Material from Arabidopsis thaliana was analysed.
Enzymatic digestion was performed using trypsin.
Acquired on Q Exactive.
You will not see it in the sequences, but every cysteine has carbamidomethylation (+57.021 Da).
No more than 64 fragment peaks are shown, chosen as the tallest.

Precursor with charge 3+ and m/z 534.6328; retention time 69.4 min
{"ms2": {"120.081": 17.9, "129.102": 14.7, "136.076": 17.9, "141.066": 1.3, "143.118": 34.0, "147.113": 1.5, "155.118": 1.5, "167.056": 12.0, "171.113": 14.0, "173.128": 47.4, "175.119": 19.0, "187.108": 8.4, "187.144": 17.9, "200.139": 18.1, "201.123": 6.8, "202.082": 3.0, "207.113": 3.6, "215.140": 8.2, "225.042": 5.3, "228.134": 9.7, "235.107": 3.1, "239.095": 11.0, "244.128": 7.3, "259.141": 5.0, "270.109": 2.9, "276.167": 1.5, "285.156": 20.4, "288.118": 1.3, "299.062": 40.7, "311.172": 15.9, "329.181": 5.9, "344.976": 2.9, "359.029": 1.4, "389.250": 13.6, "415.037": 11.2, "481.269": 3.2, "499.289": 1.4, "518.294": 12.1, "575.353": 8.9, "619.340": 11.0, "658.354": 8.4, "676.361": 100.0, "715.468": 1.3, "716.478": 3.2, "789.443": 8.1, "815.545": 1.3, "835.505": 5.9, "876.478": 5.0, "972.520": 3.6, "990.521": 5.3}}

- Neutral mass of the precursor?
  Computed: 1600.877 Da. Method: (m/z − 1.00728) × 3.

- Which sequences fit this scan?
    AVNITINSIGTELTR (99%)

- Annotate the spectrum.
  y6+ at 676.361 | internal SI-CO at 173.128 | a2+ at 143.118 | b3+ at 285.156 | y1+ at 175.119 | internal NI-CO at 200.139 | internal IT-CO at 187.144 | internal NIT-H2O at 311.172 | b2+ at 171.113 | y3+ at 389.250 | y4+ at 518.294 | y5+ at 619.340 | internal NI at 228.134 | y6-H2O+ at 658.354 | internal IT at 215.140 | y7+ at 789.443 | internal SI at 201.123 | internal NIT at 329.181 | y9+ at 990.521 | y8+ at 876.478 | y2-NH3+ at 259.141 | internal NS at 202.082 | internal GTE-H2O at 270.109 | y2+ at 276.167 | b5+ at 499.289 | internal GTE at 288.118

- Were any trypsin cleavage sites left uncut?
  Missed cleavages: none.

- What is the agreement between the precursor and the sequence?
  Calc. m/z 534.6334, error -1.2 ppm.

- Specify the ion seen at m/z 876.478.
  m/z: 876.478 | Ion: y8+ | Description: the last 8 residues (SIGTELTR), charge 1+

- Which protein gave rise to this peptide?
  V-type proton ATPase subunit d1 (VHA-d1, Q9LJI5), residues 220 to 234; the same sequence is also encoded elsewhere (other genes: 4).